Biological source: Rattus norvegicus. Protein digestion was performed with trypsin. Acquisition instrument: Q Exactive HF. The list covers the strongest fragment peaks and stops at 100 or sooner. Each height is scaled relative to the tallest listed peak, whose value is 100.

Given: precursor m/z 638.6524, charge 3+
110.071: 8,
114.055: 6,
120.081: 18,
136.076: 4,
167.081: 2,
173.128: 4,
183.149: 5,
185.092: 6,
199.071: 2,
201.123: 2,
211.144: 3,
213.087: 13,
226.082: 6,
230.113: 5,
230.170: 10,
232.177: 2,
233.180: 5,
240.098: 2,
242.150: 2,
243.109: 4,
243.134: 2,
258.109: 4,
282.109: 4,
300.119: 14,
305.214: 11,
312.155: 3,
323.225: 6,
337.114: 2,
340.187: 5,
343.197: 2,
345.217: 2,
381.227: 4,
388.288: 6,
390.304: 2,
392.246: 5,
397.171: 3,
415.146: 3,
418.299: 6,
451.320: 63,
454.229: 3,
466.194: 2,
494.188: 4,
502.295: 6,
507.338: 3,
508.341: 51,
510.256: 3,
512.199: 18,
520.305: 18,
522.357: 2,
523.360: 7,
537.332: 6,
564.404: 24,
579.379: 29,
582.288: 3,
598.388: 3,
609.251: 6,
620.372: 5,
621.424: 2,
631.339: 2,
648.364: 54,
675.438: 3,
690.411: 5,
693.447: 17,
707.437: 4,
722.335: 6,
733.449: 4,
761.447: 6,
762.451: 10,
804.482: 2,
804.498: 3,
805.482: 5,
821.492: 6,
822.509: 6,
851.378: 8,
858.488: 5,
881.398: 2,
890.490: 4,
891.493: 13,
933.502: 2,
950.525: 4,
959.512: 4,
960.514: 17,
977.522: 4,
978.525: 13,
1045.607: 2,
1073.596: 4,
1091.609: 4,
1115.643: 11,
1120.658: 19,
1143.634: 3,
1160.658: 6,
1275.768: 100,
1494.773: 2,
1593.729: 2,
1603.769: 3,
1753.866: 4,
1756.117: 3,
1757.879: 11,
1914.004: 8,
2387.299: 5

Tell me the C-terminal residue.
Lysine, symbol K.

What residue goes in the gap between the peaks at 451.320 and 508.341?
Subtraction gives 57.021, which matches the residue mass of glycine (G) (57.021).

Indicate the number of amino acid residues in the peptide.
It contains 15 residues.

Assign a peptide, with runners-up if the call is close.
1. (+42.01)-AEPDPSDPLENQAGK(+304.21): very strong, 99%

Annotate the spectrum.
y1 451.320
y2 508.341
y3 579.379
y4 707.437
y6 950.525
y8 1160.658
b1 114.055
y4-NH3 690.411
y6-NH3 933.502
y8-NH3 1143.634
a3 312.155
DPS-H2O internal 282.109
DPS internal 300.119
PLE internal 340.187
PDPS internal 397.171
DPSD internal 415.146
PLEN internal 454.229
PSDPL internal 510.256
PDPSD internal 512.199
PLENQ internal 582.288
PDPSDP internal 609.251
whole tag 305.214

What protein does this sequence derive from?
NAD-dependent protein deacetylase (Sirt2, A6J9K9), residues 2 to 16.

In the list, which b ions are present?
b1.